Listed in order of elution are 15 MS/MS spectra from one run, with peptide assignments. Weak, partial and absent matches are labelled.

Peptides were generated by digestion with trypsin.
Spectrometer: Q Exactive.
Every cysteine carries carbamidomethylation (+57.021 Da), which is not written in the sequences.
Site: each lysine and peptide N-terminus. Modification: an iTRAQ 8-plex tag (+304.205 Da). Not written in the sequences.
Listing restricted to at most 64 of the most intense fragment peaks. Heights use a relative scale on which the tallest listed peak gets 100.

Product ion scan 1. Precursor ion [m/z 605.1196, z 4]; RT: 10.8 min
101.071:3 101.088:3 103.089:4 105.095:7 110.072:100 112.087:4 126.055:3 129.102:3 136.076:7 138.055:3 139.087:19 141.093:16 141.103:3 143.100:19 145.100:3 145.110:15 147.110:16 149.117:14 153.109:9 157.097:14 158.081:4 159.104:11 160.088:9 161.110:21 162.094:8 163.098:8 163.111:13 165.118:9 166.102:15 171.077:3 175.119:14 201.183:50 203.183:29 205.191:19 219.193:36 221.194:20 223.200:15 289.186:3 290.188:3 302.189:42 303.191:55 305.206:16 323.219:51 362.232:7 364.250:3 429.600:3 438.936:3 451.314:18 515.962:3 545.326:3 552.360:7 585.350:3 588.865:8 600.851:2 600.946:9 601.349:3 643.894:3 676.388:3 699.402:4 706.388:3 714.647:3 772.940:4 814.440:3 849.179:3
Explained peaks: none
Best candidate: no peptide assigned

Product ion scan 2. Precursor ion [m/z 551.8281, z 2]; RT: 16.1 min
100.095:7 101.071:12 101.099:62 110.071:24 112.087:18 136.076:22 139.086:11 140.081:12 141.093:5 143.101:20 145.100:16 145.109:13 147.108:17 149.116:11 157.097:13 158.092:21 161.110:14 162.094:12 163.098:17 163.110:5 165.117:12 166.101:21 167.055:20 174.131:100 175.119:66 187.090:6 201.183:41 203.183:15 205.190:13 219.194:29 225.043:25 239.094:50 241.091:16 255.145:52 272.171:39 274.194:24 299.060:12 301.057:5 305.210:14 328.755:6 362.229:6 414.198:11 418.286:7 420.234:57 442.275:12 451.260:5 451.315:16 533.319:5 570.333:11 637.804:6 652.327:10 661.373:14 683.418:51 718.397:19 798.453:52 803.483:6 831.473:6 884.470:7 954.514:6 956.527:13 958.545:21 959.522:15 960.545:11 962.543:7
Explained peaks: [(175.12, "y1 +R"), (272.17, "y2 +P"), (442.28, "y4 +GL"), (570.33, "y5 +Q"), (683.42, "y6 +I"), (420.23, "b1 +D"), (533.32, "b2 +I"), (661.37, "b3 +Q"), (718.40, "b4 +G"), (831.47, "b5 +L"), (158.09, "y1-NH3"), (255.15, "y2-NH3"), (803.48, "a5"), (101.07, "immonium Q"), (112.09, "immonium R-NH3"), (305.21, "tag ion")]
Best candidate: DIQGLPR (moderate, 80%) or none of these (very weak, 20%)

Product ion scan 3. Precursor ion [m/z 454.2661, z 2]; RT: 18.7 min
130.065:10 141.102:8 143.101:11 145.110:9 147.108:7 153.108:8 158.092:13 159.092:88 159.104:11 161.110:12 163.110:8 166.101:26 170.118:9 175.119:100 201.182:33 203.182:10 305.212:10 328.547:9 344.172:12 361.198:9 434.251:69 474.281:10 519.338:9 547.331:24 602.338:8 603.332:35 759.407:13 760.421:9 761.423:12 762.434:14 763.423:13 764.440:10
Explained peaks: none
Best candidate: unidentified

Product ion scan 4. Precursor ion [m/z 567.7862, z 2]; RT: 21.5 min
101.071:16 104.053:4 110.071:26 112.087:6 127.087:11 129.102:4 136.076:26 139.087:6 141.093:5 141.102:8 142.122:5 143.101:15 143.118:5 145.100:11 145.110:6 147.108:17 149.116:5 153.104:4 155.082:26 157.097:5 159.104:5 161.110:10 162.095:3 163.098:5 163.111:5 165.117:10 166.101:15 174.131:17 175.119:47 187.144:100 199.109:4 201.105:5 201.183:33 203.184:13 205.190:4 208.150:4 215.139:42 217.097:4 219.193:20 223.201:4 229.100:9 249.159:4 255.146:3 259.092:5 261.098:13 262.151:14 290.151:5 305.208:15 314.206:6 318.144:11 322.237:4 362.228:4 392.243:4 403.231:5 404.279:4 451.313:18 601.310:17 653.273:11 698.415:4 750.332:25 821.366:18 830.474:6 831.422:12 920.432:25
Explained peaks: none
Best candidate: not identified

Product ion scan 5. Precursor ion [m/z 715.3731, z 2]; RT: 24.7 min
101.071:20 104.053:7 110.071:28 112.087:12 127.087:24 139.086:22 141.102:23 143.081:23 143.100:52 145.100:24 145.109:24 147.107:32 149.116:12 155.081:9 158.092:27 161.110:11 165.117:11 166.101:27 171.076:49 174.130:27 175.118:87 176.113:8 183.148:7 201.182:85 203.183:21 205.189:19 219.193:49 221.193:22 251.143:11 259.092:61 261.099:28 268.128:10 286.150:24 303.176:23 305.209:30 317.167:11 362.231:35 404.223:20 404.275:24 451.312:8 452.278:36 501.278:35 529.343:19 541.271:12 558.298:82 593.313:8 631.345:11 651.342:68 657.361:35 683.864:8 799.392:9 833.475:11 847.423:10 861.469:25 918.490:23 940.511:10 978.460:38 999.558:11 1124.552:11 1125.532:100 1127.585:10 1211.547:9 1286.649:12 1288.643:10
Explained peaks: [(175.12, "y1 +R"), (303.18, "y2 +Q"), (404.22, "y3 +T"), (631.35, "y5 +VQ"), (847.42, "y7 +SE"), (978.46, "y8 +M"), (452.28, "b1 +F"), (799.39, "b4 +MSE"), (158.09, "y1-NH3"), (286.15, "y2-NH3"), (101.07, "immonium Q"), (104.05, "immonium M"), (112.09, "immonium R-NH3"), (305.21, "tag ion")]
Best candidate: FMSEVQTQR (strong, 90%)
Mods: only the fixed ones
Error: -1.5 ppm
Cleavages seen: 6 of 8

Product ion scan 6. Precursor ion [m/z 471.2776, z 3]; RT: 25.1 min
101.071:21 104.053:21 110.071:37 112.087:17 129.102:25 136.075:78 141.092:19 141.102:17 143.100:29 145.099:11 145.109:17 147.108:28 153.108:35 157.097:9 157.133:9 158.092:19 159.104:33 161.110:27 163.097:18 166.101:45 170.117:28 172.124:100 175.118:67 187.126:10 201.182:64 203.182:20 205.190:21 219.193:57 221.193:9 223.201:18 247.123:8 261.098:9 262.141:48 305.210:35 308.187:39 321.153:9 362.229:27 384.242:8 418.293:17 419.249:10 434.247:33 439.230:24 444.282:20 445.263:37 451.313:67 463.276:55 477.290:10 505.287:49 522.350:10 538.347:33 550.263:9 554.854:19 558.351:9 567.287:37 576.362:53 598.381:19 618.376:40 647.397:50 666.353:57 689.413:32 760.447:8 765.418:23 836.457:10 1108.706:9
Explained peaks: [(175.12, "y1 +R"), (439.23, "y3 +TY"), (567.29, "y4 +Q"), (666.35, "y5 +V"), (765.42, "y6 +V"), (836.46, "y7 +A"), (362.23, "b1 +G"), (463.28, "b2 +T"), (576.36, "b3 +L"), (647.40, "b4 +A"), (158.09, "y1-NH3"), (321.15, "y2-NH3"), (550.26, "y4-NH3"), (445.26, "b2-H2O"), (558.35, "b3-H2O"), (101.07, "immonium Q"), (112.09, "immonium R-NH3"), (136.08, "immonium Y"), (305.21, "tag ion")]
Best candidate: GTLAVVQTYR (very strong, 99%)
Mods: only the fixed ones
Error: -2.0 ppm
Cleavages seen: 8 of 9

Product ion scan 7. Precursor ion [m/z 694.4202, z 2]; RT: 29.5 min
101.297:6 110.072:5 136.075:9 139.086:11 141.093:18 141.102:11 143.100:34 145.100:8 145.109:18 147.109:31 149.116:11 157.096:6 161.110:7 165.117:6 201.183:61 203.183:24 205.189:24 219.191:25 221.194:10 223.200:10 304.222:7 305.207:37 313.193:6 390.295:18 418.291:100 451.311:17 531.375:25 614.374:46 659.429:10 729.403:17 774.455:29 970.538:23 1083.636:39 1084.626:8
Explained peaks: none
Best candidate: not identified

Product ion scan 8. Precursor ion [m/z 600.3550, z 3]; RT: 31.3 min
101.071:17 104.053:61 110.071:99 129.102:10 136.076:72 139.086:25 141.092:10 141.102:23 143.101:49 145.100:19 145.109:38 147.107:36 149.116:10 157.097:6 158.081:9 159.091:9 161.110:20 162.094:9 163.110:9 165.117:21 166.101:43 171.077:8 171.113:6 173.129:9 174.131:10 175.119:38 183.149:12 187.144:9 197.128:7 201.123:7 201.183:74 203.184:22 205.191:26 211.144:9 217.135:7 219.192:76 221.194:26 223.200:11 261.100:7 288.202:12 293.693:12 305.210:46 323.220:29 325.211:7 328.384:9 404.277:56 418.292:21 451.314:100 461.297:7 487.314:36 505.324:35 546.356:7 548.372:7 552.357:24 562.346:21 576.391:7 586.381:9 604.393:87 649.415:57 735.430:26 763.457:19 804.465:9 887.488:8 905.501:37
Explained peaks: [(451.31, "y1 +K"), (552.36, "y2 +T"), (649.42, "y3 +P"), (325.21, "y3^2"), (763.46, "y4 +N"), (404.28, "b1 +V"), (505.32, "b2 +T"), (604.39, "b3 +V"), (735.43, "b4 +M"), (487.31, "b2-H2O"), (586.38, "b3-H2O"), (804.47, "b5-H2O"), (905.50, "b6-H2O"), (576.39, "a3"), (104.05, "immonium M"), (305.21, "tag ion")]
Best candidate: VTVMSTINPTK (very strong, 98%)
Mods: only the fixed ones
Error: -2.9 ppm
Cleavages seen: 8 of 10

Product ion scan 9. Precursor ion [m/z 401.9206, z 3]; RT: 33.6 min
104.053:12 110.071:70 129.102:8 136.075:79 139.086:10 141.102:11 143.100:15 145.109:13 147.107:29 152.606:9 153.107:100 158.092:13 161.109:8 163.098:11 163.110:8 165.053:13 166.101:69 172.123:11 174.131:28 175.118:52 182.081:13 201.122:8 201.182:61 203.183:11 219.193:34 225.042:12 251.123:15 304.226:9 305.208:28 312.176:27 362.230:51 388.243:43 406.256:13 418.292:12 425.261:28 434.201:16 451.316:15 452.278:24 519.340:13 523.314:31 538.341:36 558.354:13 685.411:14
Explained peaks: [(175.12, "y1 +R"), (312.18, "y2 +H"), (425.26, "y3 +L"), (538.34, "y4 +L"), (685.41, "y5 +F"), (406.26, "b1 +T"), (519.34, "b2 +I"), (158.09, "y1-NH3"), (110.07, "immonium H"), (305.21, "tag ion")]
Best candidate: TIFLLHR (strong, 95%)
Mods: only the fixed ones
Error: -3.5 ppm
Cleavages seen: 6 of 6

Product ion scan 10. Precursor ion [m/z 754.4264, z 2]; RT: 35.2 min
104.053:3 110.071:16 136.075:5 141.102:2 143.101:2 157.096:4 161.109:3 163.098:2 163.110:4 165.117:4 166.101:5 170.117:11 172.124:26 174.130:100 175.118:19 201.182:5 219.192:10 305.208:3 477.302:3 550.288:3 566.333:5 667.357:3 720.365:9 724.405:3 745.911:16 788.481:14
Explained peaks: none
Best candidate: none found

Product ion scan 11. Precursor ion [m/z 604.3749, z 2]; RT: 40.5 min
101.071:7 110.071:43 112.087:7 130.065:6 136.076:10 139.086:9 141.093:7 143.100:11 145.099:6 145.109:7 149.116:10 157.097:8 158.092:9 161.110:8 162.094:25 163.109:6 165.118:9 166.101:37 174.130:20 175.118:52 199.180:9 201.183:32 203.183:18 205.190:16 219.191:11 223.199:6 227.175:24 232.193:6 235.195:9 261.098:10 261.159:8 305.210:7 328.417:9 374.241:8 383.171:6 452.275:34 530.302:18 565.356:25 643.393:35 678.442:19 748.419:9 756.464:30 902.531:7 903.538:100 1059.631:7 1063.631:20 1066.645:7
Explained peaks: [(175.12, "y1 +R"), (530.30, "y4 +IQN"), (643.39, "y5 +L"), (756.46, "y6 +I"), (452.28, "b1 +F"), (565.36, "b2 +I"), (678.44, "b3 +L"), (158.09, "y1-NH3"), (101.07, "immonium Q"), (112.09, "immonium R-NH3"), (305.21, "tag ion")]
Best candidate: FILIQNR (very weak, 25%) or none of these (moderate, 75%)

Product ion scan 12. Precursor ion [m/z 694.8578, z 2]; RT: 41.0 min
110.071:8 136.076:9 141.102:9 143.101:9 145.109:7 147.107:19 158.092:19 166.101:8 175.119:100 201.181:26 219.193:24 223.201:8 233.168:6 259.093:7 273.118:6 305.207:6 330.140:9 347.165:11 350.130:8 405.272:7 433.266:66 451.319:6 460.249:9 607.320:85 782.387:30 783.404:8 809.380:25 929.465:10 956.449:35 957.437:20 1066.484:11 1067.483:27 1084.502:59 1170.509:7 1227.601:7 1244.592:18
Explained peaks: [(175.12, "y1 +R"), (347.17, "y3 +GD"), (460.25, "y4 +L"), (607.32, "y5 +F"), (809.38, "y7 +SD"), (956.45, "y8 +F"), (433.27, "b1 +Q"), (782.39, "b4 +FSD"), (929.47, "b5 +F"), (158.09, "y1-NH3"), (273.12, "y2-NH3"), (330.14, "y3-NH3"), (405.27, "a1")]
Best candidate: QFSDFLGDR (strong, 90%)
Mods: only the fixed ones
Error: -2.0 ppm
Cleavages seen: 6 of 8

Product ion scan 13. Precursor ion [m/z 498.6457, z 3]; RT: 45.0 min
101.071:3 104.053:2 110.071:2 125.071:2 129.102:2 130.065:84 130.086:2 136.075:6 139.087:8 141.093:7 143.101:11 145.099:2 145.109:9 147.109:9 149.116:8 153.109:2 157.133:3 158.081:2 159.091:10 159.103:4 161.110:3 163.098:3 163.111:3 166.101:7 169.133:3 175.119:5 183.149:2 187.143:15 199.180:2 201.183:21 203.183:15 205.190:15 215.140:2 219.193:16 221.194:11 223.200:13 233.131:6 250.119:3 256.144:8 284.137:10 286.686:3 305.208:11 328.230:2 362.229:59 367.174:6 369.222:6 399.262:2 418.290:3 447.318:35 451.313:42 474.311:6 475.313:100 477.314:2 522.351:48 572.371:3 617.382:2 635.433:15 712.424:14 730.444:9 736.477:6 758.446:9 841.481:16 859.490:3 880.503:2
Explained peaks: [(451.31, "y1 +K"), (522.35, "y2 +A"), (635.43, "y3 +L"), (736.48, "y4 +T"), (362.23, "b1 +G"), (475.31, "b2 +L"), (572.37, "b3 +P"), (758.45, "b4 +W"), (859.49, "b5 +T"), (841.48, "b5-H2O"), (447.32, "a2"), (730.44, "a4"), (256.14, "internal PW-CO"), (284.14, "internal PW"), (159.09, "immonium W"), (305.21, "tag ion")]
Best candidate: GLPWTLAK (strong, 95%)
Mods: only the fixed ones
Error: -5.0 ppm
Cleavages seen: 7 of 7

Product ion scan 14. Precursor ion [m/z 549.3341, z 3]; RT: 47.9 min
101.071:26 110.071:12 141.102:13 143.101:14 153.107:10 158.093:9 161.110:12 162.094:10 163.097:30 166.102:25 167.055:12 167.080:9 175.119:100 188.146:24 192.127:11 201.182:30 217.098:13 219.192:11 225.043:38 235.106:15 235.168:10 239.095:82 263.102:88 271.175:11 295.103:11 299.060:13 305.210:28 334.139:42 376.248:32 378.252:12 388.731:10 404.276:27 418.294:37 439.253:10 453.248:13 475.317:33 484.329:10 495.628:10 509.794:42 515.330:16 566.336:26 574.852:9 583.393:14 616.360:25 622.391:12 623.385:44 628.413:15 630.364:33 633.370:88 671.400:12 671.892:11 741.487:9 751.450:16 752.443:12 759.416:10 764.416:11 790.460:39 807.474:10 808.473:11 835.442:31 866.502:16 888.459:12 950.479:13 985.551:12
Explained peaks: [(175.12, "y1 +R"), (515.33, "y4 +QVL"), (628.41, "y5 +L"), (741.49, "y6 +L"), (985.55, "y8 +DE"), (418.29, "b1 +I"), (388.73, "b4^2 +SRD"), (453.25, "b5^2 +E"), (509.79, "b6^2 +L"), (566.34, "b7^2 +L"), (630.36, "b8^2 +Q"), (158.09, "y1-NH3"), (271.18, "y2-NH3"), (888.46, "b5-NH3"), (101.07, "immonium Q"), (305.21, "tag ion")]
Best candidate: ISRDELLQVLR (strong, 95%)
Mods: only the fixed ones
Error: -1.5 ppm
Cleavages seen: 8 of 10

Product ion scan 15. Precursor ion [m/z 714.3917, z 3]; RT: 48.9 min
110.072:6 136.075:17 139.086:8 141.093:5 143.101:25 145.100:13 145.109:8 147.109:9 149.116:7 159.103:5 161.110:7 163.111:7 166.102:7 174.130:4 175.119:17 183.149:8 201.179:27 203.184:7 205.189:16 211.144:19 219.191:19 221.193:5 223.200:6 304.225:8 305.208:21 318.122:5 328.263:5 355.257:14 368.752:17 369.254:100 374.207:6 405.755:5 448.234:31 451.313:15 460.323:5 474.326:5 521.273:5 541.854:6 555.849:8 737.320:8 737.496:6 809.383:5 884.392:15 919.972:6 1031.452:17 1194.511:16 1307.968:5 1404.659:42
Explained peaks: [(175.12, "y1 +R"), (448.23, "y3 +IC"), (737.32, "y6 +SSD"), (884.39, "y7 +F"), (1031.45, "y8 +F"), (1194.51, "y9 +Y"), (1404.66, "y11 +PL"), (737.50, "b1 +K"), (369.25, "b1^2"), (474.33, "b3^2 +PL"), (555.85, "b4^2 +Y"), (318.12, "y2-NH3"), (183.15, "internal PL-CO"), (211.14, "internal PL"), (374.21, "internal PLY"), (521.27, "internal PLYF"), (136.08, "immonium Y")]
Best candidate: KPLYFFSSDICR (very strong, 98%)
Mods: only the fixed ones
Error: -3.2 ppm
Cleavages seen: 7 of 11